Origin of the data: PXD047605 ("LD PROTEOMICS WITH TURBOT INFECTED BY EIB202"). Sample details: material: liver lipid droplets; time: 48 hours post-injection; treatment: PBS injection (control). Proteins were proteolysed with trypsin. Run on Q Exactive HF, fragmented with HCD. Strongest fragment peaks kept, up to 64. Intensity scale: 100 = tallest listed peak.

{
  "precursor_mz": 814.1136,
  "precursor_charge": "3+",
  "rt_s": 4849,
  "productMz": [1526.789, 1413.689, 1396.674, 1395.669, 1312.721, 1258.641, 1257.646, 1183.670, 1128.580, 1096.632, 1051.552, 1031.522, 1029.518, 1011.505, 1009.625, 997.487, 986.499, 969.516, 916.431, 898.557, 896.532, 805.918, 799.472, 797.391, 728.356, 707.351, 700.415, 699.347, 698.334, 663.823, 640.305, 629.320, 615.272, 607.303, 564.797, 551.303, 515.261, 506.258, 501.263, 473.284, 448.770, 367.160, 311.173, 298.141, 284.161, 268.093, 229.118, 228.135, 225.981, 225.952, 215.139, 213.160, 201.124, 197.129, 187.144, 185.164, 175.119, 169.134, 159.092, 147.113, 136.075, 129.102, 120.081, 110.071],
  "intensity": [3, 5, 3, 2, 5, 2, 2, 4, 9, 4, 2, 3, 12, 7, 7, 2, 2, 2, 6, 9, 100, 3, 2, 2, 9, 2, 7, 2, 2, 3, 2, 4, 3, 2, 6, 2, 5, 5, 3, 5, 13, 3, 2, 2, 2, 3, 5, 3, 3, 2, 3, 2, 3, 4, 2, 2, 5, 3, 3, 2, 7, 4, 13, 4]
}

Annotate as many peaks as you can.
110.071,imm(H)
120.081,imm(F)
169.134,internal-PV-CO
175.119,y1
185.164,internal-LV-CO
187.144,internal-TL-CO
197.129,internal-PV
201.124,internal-IS
213.160,internal-LV
215.139,internal-TL
228.135,internal-NL
229.118,internal-VE
311.173,internal-PVN
448.770,y9(2+)
473.284,y5
506.258,b9-H2O(2+)
515.261,b9(2+)
564.797,b10(2+)
615.272,b5
629.320,b11(2+)
663.823,b12-H2O(2+)
700.415,y7
707.351,b13-H2O(2+)
728.356,b6
799.472,y8
896.532,y9
916.431,b8
1009.625,y10
1011.505,b9-H2O
1029.518,b9
1096.632,y11
1128.580,b10
1183.670,y12
1257.646,b11
1258.641,b11 iso1
1312.721,y13
1413.689,b13-H2O
1526.789,b14-H2O

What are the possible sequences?
GFC(+57.02)HLISTLVESSLPVNLGAGLR
Estimated confidence: 90%
Could also be: none

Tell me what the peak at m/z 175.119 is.
The peak at m/z 175.119 is the ion y1, which here means the last residue (R), charge 1+.

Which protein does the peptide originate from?
Nucleoporin 205 (nup205, A0A8D3CLA3), residues 733 to 755; it is shared, with other genes numbering 2.

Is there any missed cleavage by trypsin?
The peptide contains none.